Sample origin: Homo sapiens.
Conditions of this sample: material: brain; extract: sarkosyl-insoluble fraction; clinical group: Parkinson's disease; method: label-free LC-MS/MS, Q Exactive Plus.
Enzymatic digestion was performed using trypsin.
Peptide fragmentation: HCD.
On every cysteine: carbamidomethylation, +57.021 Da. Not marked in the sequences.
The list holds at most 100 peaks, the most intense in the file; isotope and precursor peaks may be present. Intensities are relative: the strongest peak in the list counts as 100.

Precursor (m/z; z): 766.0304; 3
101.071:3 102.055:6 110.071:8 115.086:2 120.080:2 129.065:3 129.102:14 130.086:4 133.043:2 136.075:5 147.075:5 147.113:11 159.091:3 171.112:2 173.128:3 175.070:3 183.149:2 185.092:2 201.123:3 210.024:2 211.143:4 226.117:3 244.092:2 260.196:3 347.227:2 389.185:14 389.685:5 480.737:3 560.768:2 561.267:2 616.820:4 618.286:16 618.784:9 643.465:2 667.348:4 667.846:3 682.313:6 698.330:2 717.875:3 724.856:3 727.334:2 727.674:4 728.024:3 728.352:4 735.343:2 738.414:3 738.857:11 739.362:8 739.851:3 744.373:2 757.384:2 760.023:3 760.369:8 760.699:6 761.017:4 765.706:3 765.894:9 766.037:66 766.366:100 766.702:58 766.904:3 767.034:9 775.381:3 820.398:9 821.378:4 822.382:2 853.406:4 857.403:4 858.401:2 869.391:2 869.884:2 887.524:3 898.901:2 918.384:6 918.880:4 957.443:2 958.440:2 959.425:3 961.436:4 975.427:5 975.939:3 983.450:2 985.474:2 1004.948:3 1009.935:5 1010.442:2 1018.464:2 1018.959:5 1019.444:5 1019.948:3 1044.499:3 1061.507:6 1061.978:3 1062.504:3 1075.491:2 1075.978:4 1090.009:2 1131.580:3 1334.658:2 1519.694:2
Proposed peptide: DRRYADLTEDQLPSCESLK
Confidence in the match: confident, 99%
Other possibilities: nothing close
Theoretical neutral mass: 2295.0801 Da
Error: -4.7 ppm
Intensity explained: 67%
Bond coverage: 9 of 18
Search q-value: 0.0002
Taxon: Homo sapiens
Precursor neutral mass: 2295.069 Da
Peak assignments:
* 101.071 = immonium Q
* 102.055 = immonium E
* 129.102 = y_1-H2O
* 130.086 = y_1-NH3
* 133.043 = immonium C(cam)
* 136.075 = immonium Y
* 147.113 = y_1
* 260.196 = y_2
* 347.227 = y_3
* 389.185 = b_6²⁺
* 389.685 = b_6²⁺ M+1
* 560.768 = b_9²⁺
* 561.267 = b_9²⁺ M+1
* 618.286 = b_10²⁺
* 618.784 = b_10²⁺ M+1
* 682.313 = b_11²⁺
* 738.857 = b_12²⁺
* 739.362 = b_12²⁺ M+1
* 760.023 = parent-H2O³⁺
* 760.369 = y_13²⁺
* 766.037 = parent³⁺
* 766.366 = parent³⁺ M+1
* 766.702 = parent³⁺ M+2
* 767.034 = parent³⁺ M+3
* 820.398 = y_7
* 853.406 = y_15²⁺
* 975.427 = b_16²⁺
* 1009.935 = b_17-H2O²⁺
* 1010.442 = b_17-H2O²⁺ M+1
* 1018.959 = b_17²⁺
* 1044.499 = y_9-NH3
* 1061.507 = y_9
* 1062.504 = y_9 M+1
* 1075.491 = b_18²⁺